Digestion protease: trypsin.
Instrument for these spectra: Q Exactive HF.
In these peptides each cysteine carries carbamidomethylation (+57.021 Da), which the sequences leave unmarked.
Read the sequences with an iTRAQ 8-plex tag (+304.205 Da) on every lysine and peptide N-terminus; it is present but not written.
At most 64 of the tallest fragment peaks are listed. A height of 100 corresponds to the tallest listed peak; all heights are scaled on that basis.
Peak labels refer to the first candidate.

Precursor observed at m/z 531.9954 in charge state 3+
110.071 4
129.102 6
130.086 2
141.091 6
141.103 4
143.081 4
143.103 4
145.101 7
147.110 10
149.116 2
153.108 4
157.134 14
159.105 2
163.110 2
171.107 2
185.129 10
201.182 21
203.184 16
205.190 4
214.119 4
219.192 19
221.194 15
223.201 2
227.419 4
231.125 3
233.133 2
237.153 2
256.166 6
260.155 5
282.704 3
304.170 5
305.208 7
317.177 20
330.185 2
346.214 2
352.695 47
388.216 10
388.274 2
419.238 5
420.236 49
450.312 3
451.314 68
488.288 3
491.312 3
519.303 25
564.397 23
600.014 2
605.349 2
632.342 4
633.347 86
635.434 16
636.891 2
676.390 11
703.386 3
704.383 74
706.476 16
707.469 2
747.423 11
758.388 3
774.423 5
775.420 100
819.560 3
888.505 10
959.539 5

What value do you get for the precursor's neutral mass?
That works out to 1592.964 Da: (m/z − 1.00728) × 3.

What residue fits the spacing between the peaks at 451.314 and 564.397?
The separation is 113.083, consistent with leucine or isoleucine (L/I) at residue mass 113.084.

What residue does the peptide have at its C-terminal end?
That is lysine (K).

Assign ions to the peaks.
{"b5": 775.420, "b3": 633.347, "b4": 704.383, "y1": 451.314, "b1": 420.236, "b2": 519.303, "y2": 564.397, "y3": 635.434, "y4": 706.476, "int AI-28": 157.134, "a4": 676.390, "a5": 747.423, "b6": 888.505, "int AI": 185.129, "tag ion": 305.208, "b7": 959.539, "int VN": 214.119, "int AA": 143.081, "y2^2+": 282.704, "y5": 819.560, "b5-17": 758.388, "a2": 491.312, "a3": 605.349}

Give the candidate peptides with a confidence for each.
DVNAAIAAIK
Chance of being right: 0.99
Alternatives: none

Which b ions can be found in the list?
b1, b2, b3, b4, b5, b6 and b7.

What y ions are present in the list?
y1, y2, y3, y4 and y5.

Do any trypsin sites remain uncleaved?
No site was missed.

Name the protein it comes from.
Tubulin alpha chain-like 3 (LRRC74B, A0A8C2RP17), residues 667 to 676; number of other genes with the same peptide: 8.